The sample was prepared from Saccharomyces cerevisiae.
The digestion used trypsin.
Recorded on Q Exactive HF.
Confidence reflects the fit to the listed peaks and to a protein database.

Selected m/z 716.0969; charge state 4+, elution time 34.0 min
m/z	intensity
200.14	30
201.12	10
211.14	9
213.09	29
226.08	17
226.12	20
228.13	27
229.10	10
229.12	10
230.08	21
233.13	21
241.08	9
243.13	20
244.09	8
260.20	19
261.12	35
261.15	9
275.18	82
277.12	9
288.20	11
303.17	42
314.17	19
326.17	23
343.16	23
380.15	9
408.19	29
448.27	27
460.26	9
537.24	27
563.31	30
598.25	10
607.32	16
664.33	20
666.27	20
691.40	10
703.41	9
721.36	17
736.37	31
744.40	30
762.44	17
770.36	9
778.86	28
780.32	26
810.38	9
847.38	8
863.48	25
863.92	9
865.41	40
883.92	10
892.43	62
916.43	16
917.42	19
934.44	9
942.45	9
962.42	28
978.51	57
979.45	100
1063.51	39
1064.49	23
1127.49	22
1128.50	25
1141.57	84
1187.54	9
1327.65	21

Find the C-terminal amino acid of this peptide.
Lysine, written K.

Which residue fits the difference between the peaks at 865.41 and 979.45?
The observed gap, 114.04, agrees with the residue mass of asparagine (N), 114.04.

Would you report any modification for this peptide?
No modifications to list.

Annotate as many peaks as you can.
- b(2), 200.14
- int. SI, 201.12
- int. EN-H2O, 226.08
- int. GGI, 228.13
- int. ID, 229.12
- int. DN, 230.08
- int. PY-CO, 233.13
- int. EN, 244.09
- y(2), 260.20
- int. PY, 261.12
- int. FE, 277.12
- int. ENV, 343.16
- int. PYF, 408.19
- y(4), 448.27
- b(4), 460.26
- int. PYFE, 537.24
- y(5), 563.31
- b(5), 607.32
- y(11)(2+), 664.33
- int. PYFEE, 666.27
- y(6), 691.40
- y(12)(2+), 721.36
- b(6), 736.37
- y(7), 762.44
- y(13)-NH3(2+), 770.36
- y(13)(2+), 778.86
- int. PYFEEN, 780.32
- b(7)-H2O, 847.38
- y(8), 863.48
- y(15)(2+), 863.92
- b(7), 865.41
- y(16)-NH3(2+), 883.92
- y(16)(2+), 892.43
- b(8)-NH3, 962.42
- y(9), 978.51
- b(8), 979.45
- y(19)(2+), 1063.51
- y(10), 1141.57
- y(11), 1327.65

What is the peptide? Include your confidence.
KAPYFEENVGGIDNWYDTAKDTSIK
Confidence: secure, 99%

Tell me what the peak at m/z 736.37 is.
m/z 736.37 represents b(6), namely the first 6 residues (KAPYFE), charge 1+.

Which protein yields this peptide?
Inactive deaminase YJL070C (YJL070C, P40361), residues 831 to 855.